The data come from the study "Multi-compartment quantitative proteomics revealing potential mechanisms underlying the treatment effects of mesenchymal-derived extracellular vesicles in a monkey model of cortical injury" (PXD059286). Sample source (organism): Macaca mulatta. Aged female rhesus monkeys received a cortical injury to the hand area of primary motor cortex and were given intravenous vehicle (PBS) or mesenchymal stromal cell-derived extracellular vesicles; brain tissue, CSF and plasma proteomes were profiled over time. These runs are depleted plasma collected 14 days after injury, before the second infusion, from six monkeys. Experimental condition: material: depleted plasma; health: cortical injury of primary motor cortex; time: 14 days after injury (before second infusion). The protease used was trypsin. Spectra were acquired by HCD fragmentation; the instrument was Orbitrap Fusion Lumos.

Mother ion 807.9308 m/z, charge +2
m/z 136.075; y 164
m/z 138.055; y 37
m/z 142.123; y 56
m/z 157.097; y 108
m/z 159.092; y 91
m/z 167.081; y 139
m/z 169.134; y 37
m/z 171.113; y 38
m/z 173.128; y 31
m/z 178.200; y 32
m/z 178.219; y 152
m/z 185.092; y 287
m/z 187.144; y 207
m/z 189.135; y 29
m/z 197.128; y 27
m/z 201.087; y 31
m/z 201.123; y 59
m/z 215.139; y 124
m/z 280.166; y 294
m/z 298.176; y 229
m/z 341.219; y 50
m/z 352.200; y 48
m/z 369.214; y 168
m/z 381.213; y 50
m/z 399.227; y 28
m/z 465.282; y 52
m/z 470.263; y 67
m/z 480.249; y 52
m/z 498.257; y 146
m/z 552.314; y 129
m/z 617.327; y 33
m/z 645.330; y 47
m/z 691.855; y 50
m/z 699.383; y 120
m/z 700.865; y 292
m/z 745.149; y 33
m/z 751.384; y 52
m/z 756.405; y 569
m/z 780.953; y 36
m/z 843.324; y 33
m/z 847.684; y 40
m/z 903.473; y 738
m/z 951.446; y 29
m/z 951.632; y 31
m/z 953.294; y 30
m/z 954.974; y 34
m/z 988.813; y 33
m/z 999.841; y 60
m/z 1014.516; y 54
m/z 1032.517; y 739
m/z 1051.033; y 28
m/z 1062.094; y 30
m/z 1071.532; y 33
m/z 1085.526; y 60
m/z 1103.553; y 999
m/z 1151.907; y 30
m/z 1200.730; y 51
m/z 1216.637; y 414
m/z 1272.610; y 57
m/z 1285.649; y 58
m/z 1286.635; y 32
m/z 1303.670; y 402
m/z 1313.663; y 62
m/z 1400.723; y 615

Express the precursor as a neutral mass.
1613.847 Da = 2 × (m/z − 1.00728).

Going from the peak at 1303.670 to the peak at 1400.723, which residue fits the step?
The step is 97.053; proline (P) has residue mass 97.053 and matches it.

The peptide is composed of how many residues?
Number of residues: 14.

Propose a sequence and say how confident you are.
- ITPSLAEFGFSLYR[+14.0157], 90%

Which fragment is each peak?
136.075 -> immonium Y; 157.097 -> int PS-CO; 167.081 -> int PS-H2O; 173.128 -> int SL-CO; 185.092 -> int PS; 187.144 -> a(2); 189.135 -> y(1); 197.128 -> b(2)-H2O; 201.087 -> int AE; 201.123 -> int SL; 215.139 -> b(2); 280.166 -> int PSL-H2O; 298.176 -> int PSL; 352.200 -> y(2); 369.214 -> int PSLA; 381.213 -> b(4)-H2O; 399.227 -> b(4); 465.282 -> y(3); 498.257 -> int PSLAE; 552.314 -> y(4); 645.330 -> int PSLAEF; 691.855 -> y(12)-H2O++; 699.383 -> y(5); 700.865 -> y(12)++; 751.384 -> y(13)++; 756.405 -> y(6); 903.473 -> y(7); 1032.517 -> y(8); 1103.553 -> y(9); 1216.637 -> y(10); 1285.649 -> y(11)-H2O; 1286.635 -> y(11)-NH3; 1303.670 -> y(11); 1400.723 -> y(12)

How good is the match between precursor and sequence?
Since the calculated m/z is 807.9299, the error works out to +1.1 ppm.

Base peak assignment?
The annotation at m/z 1103.553 is y(9), which stands for the last 9 residues (AEFGFSLYR), charge 1+.

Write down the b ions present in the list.
b2 and b4.

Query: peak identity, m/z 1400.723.
m/z 1400.723: y(12), the last 12 residues (PSLAEFGFSLYR), charge 1+.